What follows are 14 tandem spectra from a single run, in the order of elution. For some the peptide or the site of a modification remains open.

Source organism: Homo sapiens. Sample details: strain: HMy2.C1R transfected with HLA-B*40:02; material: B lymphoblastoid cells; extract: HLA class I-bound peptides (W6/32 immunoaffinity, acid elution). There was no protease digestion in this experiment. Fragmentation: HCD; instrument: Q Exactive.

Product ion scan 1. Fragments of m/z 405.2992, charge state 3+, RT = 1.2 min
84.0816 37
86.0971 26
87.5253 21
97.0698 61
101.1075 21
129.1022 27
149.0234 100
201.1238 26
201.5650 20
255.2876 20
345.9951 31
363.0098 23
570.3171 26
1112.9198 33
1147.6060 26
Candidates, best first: no confident match

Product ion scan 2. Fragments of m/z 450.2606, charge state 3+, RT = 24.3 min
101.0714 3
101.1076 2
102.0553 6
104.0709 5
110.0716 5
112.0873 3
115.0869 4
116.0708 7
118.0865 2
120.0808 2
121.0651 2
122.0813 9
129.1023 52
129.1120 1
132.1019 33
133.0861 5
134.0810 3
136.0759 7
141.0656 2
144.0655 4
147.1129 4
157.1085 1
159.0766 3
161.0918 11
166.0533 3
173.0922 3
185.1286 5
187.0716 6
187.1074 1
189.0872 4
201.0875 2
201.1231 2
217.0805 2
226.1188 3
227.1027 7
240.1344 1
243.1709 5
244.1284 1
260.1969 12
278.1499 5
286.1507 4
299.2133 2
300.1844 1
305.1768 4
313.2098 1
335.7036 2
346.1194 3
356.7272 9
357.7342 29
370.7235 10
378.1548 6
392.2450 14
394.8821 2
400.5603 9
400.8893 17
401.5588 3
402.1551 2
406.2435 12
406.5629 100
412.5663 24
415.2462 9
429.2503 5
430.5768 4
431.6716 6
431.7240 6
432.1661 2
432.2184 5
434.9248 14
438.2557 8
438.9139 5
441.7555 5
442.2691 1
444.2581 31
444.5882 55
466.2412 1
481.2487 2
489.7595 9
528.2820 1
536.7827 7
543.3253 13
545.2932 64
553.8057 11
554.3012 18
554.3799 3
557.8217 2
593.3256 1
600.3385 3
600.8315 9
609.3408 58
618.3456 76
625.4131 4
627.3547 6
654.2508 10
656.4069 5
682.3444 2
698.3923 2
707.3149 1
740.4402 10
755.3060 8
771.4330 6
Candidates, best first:
1. REYQERVKKL (low, 50%)
Fragment matches: 132.1019: y1+ +L, 260.1969: y2+ +K, 286.1507: b2+ +RE, 481.2487: b7++, 545.2932: b8++ +K, 609.3408: b9++ +K, 243.1709: y2-NH3+, 442.2691: y7-NH3++, 536.7827: b8-NH3++, 600.3385: b9-H2O++, 600.8315: b9-NH3++, 129.1120: a1+, 444.2581: prec-H2O+++, 444.5882: prec-NH3+++, 101.0714: immonium Q, 101.1076: immonium K, 102.0553: immonium E, 112.0873: immonium R-NH3, 136.0759: immonium Y

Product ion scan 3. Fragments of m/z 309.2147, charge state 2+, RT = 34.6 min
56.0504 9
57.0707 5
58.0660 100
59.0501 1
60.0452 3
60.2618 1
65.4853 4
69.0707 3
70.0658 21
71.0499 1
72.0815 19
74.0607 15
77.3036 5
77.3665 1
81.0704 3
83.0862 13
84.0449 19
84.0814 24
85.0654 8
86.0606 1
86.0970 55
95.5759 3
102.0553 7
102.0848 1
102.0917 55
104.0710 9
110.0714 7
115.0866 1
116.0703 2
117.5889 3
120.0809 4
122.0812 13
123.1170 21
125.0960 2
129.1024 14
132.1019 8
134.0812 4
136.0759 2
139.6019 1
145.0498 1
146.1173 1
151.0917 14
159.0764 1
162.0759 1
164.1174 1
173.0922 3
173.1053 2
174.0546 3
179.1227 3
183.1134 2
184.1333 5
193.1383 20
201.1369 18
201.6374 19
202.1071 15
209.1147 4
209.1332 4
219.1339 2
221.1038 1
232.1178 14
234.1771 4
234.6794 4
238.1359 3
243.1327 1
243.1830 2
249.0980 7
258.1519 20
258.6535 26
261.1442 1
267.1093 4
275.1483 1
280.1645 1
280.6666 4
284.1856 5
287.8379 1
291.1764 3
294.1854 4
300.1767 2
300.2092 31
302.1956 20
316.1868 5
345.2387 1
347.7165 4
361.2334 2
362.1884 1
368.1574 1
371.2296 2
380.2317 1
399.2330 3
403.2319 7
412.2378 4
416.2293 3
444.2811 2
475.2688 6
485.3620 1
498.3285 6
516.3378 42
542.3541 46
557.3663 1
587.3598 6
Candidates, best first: none found

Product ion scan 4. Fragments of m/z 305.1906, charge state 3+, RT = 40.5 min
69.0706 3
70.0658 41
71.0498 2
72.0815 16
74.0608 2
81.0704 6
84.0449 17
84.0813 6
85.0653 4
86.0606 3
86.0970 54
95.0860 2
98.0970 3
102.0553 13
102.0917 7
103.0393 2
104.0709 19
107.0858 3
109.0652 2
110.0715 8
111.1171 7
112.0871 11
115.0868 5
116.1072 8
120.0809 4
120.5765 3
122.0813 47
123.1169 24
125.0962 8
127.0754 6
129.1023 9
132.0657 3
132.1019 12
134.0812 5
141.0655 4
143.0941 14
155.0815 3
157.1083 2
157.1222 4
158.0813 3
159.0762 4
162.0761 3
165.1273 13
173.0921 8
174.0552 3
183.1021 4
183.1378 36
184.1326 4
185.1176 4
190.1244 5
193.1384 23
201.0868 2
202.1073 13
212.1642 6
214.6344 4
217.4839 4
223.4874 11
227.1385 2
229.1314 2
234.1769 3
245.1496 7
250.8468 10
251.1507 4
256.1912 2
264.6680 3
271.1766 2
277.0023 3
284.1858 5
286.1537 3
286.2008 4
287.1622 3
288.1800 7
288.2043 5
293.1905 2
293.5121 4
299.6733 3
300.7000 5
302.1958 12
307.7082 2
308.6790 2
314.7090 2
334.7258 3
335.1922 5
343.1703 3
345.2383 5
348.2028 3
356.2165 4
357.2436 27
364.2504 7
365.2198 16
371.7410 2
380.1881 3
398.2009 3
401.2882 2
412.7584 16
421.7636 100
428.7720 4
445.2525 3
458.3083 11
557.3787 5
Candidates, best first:
1. AERVRVAL (fairly high, 85%)
Modifications: none
Fragment matches: 132.1019: y1+ +L, 458.3083: y4+ +RVA, 557.3787: y5+ +V, 357.2436: y6++ +R, 421.7636: y7++ +E, 201.0868: b2+ +AE, 356.2165: b6++, 412.7584: y7-H2O++, 173.0921: a2+, 72.0815: immonium V, 84.0449: immonium E-H2O, 86.0970: immonium L/I, 102.0553: immonium E, 112.0871: immonium R-NH3

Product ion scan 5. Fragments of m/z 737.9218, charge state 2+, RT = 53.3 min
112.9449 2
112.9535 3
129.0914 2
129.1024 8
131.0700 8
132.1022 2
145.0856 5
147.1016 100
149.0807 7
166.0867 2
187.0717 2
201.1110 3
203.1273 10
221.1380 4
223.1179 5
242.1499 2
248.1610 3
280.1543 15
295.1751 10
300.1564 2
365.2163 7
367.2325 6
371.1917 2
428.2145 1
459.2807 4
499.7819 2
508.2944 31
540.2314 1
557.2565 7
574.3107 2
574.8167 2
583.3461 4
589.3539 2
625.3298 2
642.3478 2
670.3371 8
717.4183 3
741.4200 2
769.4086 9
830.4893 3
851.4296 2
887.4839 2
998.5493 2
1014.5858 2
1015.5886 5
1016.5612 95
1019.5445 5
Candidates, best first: no reliable match

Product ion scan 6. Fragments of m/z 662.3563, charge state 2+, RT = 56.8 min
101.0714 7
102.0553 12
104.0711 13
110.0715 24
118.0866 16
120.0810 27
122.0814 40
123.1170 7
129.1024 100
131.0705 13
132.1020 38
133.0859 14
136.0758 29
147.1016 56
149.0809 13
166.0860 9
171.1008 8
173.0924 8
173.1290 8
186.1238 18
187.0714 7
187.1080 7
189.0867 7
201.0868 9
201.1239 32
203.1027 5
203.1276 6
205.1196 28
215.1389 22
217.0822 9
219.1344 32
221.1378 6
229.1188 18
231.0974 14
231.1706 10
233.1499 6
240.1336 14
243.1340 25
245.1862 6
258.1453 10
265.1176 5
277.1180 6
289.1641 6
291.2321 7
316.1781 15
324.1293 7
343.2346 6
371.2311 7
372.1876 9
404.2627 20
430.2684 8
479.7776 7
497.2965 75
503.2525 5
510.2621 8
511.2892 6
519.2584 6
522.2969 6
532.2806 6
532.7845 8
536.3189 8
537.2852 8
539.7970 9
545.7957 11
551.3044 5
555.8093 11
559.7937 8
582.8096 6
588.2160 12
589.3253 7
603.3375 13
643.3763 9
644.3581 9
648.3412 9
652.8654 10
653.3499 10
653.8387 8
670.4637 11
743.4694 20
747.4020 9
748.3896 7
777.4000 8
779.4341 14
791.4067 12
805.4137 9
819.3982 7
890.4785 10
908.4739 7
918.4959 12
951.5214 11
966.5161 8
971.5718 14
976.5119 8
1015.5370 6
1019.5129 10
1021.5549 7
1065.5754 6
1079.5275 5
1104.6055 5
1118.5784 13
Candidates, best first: unassigned

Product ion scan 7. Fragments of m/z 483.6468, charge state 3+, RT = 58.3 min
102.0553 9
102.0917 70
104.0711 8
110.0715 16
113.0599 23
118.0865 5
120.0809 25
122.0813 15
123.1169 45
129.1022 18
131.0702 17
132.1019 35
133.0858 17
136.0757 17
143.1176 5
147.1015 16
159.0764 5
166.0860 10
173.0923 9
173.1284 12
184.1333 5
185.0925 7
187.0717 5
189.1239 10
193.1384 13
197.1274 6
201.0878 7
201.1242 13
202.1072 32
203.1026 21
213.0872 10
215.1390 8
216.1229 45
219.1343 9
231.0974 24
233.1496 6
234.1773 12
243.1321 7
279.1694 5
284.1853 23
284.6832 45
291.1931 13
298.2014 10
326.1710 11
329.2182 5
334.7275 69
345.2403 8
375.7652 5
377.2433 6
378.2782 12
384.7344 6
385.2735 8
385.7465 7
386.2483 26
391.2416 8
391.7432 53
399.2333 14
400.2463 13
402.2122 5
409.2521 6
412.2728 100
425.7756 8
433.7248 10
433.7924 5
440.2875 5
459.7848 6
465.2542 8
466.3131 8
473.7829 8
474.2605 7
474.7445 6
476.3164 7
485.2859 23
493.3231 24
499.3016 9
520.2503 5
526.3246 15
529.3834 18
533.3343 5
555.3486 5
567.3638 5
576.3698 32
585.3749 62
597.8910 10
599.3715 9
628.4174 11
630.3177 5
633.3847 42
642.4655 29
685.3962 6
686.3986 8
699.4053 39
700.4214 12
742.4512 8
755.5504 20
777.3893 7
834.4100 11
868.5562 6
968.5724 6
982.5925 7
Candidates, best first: unassigned

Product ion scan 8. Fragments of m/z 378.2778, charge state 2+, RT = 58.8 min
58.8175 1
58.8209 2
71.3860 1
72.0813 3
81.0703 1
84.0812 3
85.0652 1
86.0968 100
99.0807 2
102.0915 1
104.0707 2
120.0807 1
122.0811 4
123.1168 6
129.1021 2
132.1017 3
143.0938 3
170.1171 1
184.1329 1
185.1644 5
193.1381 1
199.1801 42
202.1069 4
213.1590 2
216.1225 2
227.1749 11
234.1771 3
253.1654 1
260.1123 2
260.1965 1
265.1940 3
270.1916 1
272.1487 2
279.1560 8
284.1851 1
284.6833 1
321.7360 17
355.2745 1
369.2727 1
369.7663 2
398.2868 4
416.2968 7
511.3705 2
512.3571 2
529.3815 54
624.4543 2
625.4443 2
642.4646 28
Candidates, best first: unidentified

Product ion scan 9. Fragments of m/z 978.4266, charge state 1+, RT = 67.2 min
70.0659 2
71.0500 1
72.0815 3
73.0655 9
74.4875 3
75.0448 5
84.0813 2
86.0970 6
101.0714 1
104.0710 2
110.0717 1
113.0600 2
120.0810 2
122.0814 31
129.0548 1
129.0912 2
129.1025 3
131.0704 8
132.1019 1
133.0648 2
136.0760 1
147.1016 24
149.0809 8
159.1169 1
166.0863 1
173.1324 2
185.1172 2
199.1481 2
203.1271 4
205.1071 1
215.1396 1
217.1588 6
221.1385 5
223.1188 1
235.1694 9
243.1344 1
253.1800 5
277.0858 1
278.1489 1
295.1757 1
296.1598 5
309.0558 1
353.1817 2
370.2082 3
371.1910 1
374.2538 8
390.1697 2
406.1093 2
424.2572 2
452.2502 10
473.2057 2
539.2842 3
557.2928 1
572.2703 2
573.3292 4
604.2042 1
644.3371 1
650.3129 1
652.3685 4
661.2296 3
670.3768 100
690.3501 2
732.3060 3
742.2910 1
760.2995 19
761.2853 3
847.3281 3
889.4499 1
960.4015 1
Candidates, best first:
1. SEEEEGVSI (fairly high, 85%)
Modifications: none; Source protein: Titin (TTN, Q8WZ42)
Fragment matches: 132.1019: y1+ +I, 604.2042: b5+, 661.2296: b6+ +G, 760.2995: b7+ +V, 847.3281: b8+ +S, 742.2910: b7-H2O+, 732.3060: a7+, 960.4015: prec-H2O+, 72.0815: immonium V, 86.0970: immonium L/I

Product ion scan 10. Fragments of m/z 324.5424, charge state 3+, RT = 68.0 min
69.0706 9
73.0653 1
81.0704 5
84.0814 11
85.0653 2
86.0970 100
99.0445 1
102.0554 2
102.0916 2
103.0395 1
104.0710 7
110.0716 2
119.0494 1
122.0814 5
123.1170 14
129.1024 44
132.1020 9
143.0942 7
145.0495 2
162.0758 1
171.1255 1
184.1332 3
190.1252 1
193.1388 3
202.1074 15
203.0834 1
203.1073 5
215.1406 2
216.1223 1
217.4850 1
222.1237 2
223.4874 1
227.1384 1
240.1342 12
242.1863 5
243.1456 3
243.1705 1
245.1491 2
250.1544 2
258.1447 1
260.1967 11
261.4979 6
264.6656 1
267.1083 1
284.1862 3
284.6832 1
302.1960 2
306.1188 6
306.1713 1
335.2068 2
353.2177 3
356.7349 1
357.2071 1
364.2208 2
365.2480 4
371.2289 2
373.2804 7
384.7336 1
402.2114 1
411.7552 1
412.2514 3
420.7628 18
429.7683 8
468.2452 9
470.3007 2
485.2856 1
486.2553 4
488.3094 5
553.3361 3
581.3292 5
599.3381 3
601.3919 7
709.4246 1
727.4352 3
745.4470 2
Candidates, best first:
1. IEKLDIKL (low, 50%)
2. IEKLDKLL (very low, 25%)
3. KLEDLKLL (very low, 10%)
Another sequence also explains some of the peaks.
Fragment matches, taking the likeliest candidate: 132.1020: y1+ +L, 260.1967: y2+ +K, 373.2804: y3+ +I, 488.3094: y4+ +D, 601.3919: y5+ +L, 365.2480: y6++ +K, 429.7683: y7++ +E, 371.2289: b3+ +IEK, 599.3381: b5+ +LD, 420.7628: b7++ +IK, 242.1863: y2-H2O+, 243.1705: y2-NH3+, 470.3007: y4-H2O+, 356.7349: y6-NH3++, 353.2177: b3-H2O+, 581.3292: b5-H2O+, 411.7552: b7-H2O++, 412.2514: b7-NH3++, 215.1406: a2+, 240.1342: int(EK-H2O), 258.1447: int(EK), 486.2553: int(EKLD), 84.0814: immonium K-NH3, 86.0970: immonium L/I, 102.0554: immonium E

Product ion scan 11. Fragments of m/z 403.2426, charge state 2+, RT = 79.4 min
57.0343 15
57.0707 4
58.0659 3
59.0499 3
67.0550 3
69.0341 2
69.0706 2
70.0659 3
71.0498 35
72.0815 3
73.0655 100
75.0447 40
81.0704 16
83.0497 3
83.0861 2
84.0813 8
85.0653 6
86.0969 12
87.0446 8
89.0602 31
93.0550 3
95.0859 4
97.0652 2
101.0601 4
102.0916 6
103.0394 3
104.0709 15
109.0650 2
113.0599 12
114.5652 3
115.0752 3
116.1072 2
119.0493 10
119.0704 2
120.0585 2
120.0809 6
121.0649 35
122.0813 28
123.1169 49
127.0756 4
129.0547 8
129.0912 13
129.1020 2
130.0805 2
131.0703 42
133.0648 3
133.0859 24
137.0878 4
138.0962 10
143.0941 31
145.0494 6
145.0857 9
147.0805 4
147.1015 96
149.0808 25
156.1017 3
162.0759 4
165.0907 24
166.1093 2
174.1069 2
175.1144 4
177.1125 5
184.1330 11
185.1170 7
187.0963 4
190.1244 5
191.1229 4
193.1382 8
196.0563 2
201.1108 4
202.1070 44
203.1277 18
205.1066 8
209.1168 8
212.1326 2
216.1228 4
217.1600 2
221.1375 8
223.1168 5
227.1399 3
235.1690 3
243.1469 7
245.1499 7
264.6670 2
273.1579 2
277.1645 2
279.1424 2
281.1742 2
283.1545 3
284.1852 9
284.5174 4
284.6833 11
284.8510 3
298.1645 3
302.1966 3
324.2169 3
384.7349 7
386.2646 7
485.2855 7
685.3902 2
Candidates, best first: not identified

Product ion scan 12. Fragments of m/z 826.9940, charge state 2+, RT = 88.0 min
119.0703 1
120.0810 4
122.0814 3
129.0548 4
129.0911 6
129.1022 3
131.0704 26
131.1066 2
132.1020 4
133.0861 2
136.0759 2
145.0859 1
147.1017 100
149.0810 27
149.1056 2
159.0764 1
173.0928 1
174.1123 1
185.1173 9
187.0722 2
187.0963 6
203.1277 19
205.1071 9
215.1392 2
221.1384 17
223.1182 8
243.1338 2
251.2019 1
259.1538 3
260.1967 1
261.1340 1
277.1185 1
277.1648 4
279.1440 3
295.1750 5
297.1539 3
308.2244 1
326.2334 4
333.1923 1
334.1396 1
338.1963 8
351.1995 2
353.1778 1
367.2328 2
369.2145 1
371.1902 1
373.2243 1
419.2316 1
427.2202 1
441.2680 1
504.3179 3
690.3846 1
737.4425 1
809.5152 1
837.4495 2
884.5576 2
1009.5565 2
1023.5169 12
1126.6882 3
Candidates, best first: not identified

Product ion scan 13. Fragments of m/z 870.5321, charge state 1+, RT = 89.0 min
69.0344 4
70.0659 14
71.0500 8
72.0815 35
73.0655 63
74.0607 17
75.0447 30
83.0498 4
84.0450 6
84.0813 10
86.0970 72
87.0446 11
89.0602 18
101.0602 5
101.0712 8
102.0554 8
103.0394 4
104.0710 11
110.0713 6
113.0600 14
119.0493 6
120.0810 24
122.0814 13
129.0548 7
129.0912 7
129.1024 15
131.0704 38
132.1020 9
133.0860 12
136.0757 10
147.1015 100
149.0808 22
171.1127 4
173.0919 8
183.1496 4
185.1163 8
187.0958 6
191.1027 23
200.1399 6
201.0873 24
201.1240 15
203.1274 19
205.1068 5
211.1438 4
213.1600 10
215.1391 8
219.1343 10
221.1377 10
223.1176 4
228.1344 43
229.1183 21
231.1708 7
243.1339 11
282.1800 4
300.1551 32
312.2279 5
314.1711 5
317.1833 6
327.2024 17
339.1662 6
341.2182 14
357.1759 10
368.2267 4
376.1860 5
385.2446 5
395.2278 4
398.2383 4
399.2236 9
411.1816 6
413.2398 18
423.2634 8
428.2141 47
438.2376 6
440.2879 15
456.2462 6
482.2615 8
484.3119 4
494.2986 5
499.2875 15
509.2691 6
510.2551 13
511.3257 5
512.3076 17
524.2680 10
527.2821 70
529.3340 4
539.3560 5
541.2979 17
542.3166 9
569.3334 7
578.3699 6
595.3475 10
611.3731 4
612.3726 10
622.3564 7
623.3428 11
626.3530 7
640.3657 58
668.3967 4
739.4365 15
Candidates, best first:
1. AEVQVLVL (fairly high, 95%)
Modifications: none; Source protein: Large ribosomal subunit protein uL13 (RPL13A, P40429)
Fragment matches: 132.1020: y1+ +L, 231.1708: y2+ +V, 201.0873: b2+ +AE, 300.1551: b3+ +V, 428.2141: b4+ +Q, 527.2821: b5+ +V, 640.3657: b6+ +L, 739.4365: b7+ +V, 213.1600: y2-H2O+, 509.2691: b5-H2O+, 510.2551: b5-NH3+, 622.3564: b6-H2O+, 623.3428: b6-NH3+, 173.0919: a2+, 499.2875: a5+, 612.3726: a6+, 312.2279: int(VLV), 327.2024: int(VQV), 339.1662: int(EVQ-H2O), 341.2182: int(QVL), 357.1759: int(EVQ), 440.2879: int(VQVL), 456.2462: int(EVQV), 72.0815: immonium V, 84.0450: immonium E-H2O, 86.0970: immonium L/I, 101.0712: immonium Q, 102.0554: immonium E

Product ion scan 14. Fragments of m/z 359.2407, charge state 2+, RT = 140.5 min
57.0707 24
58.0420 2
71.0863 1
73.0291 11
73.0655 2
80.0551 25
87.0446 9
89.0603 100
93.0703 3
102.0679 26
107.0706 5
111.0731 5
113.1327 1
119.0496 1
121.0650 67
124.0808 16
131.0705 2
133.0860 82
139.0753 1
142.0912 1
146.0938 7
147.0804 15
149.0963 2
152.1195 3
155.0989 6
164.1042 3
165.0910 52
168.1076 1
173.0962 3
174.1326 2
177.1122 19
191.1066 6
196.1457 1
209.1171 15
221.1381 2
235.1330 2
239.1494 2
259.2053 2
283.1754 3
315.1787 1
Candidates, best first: no confident match